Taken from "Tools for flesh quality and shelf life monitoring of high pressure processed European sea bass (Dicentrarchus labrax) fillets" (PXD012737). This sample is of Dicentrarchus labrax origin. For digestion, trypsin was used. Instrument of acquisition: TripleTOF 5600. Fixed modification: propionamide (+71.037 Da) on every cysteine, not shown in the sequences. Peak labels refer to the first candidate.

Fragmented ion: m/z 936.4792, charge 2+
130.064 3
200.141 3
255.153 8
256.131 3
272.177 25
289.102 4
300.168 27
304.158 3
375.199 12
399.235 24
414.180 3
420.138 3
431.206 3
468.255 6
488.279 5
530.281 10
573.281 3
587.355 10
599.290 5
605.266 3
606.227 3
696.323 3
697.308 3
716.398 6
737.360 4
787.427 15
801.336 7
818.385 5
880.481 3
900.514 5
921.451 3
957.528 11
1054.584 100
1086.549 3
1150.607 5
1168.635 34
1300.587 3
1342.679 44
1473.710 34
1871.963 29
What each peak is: [(304.158, "y2 +ER"), (375.199, "y3 +A"), (488.279, "y4 +I"), (587.355, "y5 +V"), (716.398, "y6 +E"), (787.427, "y7 +A"), (900.514, "y8 +L"), (957.528, "y9 +G"), (1054.584, "y10 +P"), (1168.635, "y11 +N"), (1342.679, "y12 +C"), (1473.710, "y13 +M"), (737.360, "y13++"), (300.168, "b2 +WL"), (399.235, "b3 +V"), (530.281, "b4 +M"), (818.385, "b6 +CN"), (1150.607, "y11-H2O"), (801.336, "b6-NH3"), (272.177, "a2"), (420.138, "int(MCN)")]
Possible identities:
- WLVMCNPGLAEVIAER, confident, 99%
Mods: only the fixed ones; Error: +0.3 ppm; Explained intensity: 81%; Cleavages seen: 13 of 15; Neutral mass: 1870.944 Da